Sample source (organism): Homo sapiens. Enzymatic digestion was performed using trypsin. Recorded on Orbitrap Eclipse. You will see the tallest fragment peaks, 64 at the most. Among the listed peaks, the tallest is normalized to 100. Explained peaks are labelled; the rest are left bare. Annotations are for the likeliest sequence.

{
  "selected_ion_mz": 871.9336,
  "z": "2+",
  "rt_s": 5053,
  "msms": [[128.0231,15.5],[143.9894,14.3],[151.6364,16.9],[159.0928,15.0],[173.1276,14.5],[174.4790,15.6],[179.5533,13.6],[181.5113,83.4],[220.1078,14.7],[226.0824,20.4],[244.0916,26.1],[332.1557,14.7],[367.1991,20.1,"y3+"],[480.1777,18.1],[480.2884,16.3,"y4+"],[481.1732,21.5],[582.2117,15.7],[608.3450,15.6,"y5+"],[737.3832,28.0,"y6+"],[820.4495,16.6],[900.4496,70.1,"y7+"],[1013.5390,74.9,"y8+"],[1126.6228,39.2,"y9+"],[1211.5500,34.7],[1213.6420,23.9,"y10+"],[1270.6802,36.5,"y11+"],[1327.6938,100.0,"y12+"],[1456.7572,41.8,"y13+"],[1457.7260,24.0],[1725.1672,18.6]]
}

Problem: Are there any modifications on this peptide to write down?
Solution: No, nothing to report.

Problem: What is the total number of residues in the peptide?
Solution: A total of 16 residues.

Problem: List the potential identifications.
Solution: TANEGGSLLYEQLGYK
Est. probability: 99%

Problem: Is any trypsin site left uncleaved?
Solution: None.

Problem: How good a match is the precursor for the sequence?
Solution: The calculated m/z equals 871.9334; accordingly, the error equals +0.2 ppm.